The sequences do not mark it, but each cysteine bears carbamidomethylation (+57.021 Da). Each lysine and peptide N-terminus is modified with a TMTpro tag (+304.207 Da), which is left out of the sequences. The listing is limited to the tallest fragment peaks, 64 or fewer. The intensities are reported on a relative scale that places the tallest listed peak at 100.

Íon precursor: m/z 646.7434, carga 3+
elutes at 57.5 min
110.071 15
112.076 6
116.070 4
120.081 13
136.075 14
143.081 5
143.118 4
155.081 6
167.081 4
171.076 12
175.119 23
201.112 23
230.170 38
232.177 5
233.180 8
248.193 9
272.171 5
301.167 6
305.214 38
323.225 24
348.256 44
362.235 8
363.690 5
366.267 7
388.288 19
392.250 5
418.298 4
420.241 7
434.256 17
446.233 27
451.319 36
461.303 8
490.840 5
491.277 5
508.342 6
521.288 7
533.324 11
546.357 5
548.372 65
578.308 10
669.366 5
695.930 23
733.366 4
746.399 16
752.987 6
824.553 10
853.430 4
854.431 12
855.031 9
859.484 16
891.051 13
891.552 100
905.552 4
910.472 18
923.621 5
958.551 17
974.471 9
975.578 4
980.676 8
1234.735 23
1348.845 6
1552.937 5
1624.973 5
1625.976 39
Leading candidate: ESGPALVKPK (confidence 0.99)
PTMs: only the fixed ones
Formula: C70[13C]21H155N15[15N]6O23
Monoisotopic mass: 1937.2131 Da
Bonds covered: 8 of 9
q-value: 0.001
From protein: Immunoglobulin mu heavy chain (P0DOX6)
Protein positions: 6-15
Protein's organism: Homo sapiens
Precursor neutral mass: 1937.208 Da
Specificity: one end was not made by the enzyme
Residues the ladder does not order: P4-A5
Annotation: 305.21 whole tag | 434.26 b1 | 451.32 y1 | 490.84 y3++ | 521.29 b2 | 548.37 y2 | 578.31 b3 | 695.93 b8++ | 746.40 b5 | 752.99 y9++ | 859.48 b6 | 958.55 b7 | 980.68 y3

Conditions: This one is from Homo sapiens. Proteolysis was carried out with trypsin. How were the spectra acquired? On Orbitrap Exploris 480, using HCD.